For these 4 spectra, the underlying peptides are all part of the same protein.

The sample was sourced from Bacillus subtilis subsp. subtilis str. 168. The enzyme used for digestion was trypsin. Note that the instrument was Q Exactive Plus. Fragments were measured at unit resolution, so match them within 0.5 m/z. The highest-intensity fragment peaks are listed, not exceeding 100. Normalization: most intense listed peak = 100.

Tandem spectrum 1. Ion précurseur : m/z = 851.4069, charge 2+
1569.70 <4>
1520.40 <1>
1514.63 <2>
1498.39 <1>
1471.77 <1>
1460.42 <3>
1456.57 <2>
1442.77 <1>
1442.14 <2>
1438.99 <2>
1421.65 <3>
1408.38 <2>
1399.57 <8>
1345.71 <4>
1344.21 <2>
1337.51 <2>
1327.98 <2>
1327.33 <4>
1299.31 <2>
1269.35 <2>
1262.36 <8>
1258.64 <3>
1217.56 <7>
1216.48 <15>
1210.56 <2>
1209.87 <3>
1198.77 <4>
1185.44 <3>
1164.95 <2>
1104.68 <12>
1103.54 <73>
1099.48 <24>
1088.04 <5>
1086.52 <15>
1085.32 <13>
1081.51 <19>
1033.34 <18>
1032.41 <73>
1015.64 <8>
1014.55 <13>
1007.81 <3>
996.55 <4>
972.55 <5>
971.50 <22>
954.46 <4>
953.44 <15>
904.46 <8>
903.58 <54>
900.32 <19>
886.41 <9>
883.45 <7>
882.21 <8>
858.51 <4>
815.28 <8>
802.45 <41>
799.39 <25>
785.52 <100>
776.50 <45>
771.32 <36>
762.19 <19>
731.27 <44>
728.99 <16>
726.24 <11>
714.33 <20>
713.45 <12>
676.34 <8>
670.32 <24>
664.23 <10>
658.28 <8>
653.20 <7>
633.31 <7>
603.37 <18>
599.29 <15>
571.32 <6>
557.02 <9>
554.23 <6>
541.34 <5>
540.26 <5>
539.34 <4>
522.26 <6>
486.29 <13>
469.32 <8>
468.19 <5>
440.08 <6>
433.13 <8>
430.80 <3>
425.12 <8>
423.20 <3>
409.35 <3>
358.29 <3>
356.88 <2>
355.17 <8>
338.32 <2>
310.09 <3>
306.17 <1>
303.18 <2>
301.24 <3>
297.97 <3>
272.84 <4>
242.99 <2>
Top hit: IEDQLAETAQYHGIN (99%)
Peak labels: 303.18 y(3)+, 358.29 b(3)+, 423.20 y(4)-NH3+, 440.08 y(4)+, 468.19 b(4)-H2O+, 469.32 b(4)-NH3+, 486.29 b(4)+, 571.32 a(5)+, 599.29 b(5)+, 603.37 y(5)+, 653.20 b(6)-NH3+, 670.32 b(6)+, 713.45 y(6)-H2O+, 714.33 y(6)-NH3+, 728.99 b(13)++, 731.27 y(6)+, 776.50 b(14)-H2O++, 785.52 b(14)++, 799.39 b(7)+, 802.45 y(7)+, 886.41 y(8)-NH3+, 900.32 b(8)+, 903.58 y(8)+, 904.46 y(8)+ M+1, 953.44 b(9)-H2O+, 971.50 b(9)+, 972.55 b(9)+ M+1, 1014.55 y(9)-H2O+, 1015.64 y(9)-H2O+ M+1, 1032.41 y(9)+, 1033.34 y(9)+ M+1, 1081.51 b(10)-H2O+, 1086.52 y(10)-NH3+, 1099.48 b(10)+, 1103.54 y(10)+, 1104.68 y(10)+ M+1, 1216.48 y(11)+, 1217.56 y(11)+ M+1, 1399.57 b(12)+, 1456.57 b(13)+, 1569.70 b(14)+

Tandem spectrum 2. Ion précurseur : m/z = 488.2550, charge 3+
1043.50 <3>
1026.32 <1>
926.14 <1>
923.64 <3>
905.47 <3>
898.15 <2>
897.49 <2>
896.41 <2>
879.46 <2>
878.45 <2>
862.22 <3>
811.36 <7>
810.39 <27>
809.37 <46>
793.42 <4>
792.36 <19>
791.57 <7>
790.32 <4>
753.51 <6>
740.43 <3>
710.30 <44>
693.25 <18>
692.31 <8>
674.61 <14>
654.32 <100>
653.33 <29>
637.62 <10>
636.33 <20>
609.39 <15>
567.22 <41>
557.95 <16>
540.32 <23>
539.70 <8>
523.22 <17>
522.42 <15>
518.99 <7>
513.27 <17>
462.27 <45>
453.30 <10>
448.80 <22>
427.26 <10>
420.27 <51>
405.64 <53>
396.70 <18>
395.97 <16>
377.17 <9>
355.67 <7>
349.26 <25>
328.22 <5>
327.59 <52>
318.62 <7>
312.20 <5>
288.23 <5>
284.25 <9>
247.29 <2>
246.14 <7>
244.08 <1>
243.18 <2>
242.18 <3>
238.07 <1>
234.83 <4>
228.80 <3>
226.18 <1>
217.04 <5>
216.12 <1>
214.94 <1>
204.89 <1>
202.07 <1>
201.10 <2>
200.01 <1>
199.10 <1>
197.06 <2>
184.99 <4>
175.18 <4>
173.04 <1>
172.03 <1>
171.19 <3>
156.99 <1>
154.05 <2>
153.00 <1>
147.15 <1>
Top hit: LGANAILGVSM[Oxidation]ACAR (99%)
Peak labels: 171.19 b(2)+, 242.18 b(3)+, 246.14 y(2)+, 284.25 y(5)++, 327.59 b(7)++ or y(6)++, 349.26 y(3)+, 355.67 b(8)++, 377.17 y(7)++, 405.64 y(8)++ or b(9)++, 420.27 y(4)+, 427.26 b(5)+, 448.80 b(10)++, 453.30 y(9)-H2O++, 462.27 y(9)++, 513.27 b(11)-H2O++, 518.99 y(10)++, 522.42 b(11)++ or b(6)-H2O+, 523.22 b(6)-NH3+, 540.32 b(6)+, 557.95 b(12)++, 567.22 y(5)+, 609.39 b(13)++, 653.33 b(7)+, 654.32 y(6)+, 710.30 b(8)+, 753.51 y(7)+, 791.57 b(9)-H2O+, 792.36 y(8)-H2O+ or b(9)-NH3+, 809.37 b(9)+, 878.45 b(10)-H2O+, 905.47 y(9)-H2O+, 923.64 y(9)+, 1043.50 b(11)+

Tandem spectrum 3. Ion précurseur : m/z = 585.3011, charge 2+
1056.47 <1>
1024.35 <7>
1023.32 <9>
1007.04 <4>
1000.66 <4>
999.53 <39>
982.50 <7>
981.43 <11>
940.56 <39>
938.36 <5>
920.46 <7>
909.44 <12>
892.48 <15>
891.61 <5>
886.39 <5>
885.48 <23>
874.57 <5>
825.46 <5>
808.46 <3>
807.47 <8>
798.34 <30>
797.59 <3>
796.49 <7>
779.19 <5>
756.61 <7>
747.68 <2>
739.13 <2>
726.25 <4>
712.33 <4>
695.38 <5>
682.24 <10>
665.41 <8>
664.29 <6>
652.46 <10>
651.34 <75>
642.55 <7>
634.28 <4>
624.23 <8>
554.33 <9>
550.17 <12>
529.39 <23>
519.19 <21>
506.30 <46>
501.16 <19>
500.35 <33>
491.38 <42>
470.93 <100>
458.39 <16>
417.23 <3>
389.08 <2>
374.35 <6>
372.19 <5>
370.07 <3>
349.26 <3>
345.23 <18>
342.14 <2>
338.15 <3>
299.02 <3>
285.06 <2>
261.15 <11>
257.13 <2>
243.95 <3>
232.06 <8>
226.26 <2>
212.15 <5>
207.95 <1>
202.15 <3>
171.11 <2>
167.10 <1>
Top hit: GINSFYNLNK (99%)
Peak labels: 171.11 b(2)+, 257.13 a(3)+, 261.15 y(2)+, 285.06 b(3)+, 372.19 b(4)+, 374.35 y(3)+, 500.35 y(8)++, 519.19 b(5)+, 634.28 y(5)-NH3+, 651.34 y(5)+, 652.46 y(5)+ M+1, 664.29 b(6)-H2O+, 665.41 b(6)-NH3+, 682.24 b(6)+, 779.19 b(7)-NH3+, 796.49 b(7)+, 797.59 b(7)+ M+1, 798.34 y(6)+, 885.48 y(7)+, 886.39 y(7)+ M+1, 892.48 b(8)-NH3+, 909.44 b(8)+, 981.43 y(8)-H2O+, 999.53 y(8)+, 1000.66 y(8)+ M+1, 1023.32 b(9)+, 1024.35 b(9)+ M+1

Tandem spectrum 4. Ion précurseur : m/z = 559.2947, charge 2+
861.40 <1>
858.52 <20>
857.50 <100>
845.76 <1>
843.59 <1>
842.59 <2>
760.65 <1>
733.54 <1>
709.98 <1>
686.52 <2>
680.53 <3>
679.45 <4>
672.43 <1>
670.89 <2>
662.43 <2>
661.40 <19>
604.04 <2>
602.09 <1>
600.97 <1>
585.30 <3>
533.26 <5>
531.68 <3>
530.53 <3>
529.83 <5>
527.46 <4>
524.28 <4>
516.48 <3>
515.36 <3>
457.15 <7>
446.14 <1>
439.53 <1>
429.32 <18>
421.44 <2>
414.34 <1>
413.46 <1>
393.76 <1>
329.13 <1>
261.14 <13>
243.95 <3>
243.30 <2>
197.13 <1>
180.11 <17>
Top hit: IM[Oxidation]PVGAPNFR (99%)
Peak labels: 261.14 b(2)+, 429.32 y(8)++ or a(4)+, 457.15 b(4)+, 515.36 y(4)-H2O+, 533.26 y(4)+, 585.30 b(6)+, 661.40 y(6)+, 662.43 y(6)+ M+1, 857.50 y(8)+, 858.52 y(8)+ M+1

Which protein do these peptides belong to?
Enolase (eno, P37869).

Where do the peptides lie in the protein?
LGANAILGVSMACAR (106-120), IMPVGAPNFR (167-176), IEDQLAETAQYHGIN (409-423), GINSFYNLNK (421-430).

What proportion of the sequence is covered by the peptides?
Sequence coverage: 47/430 residues, 11%.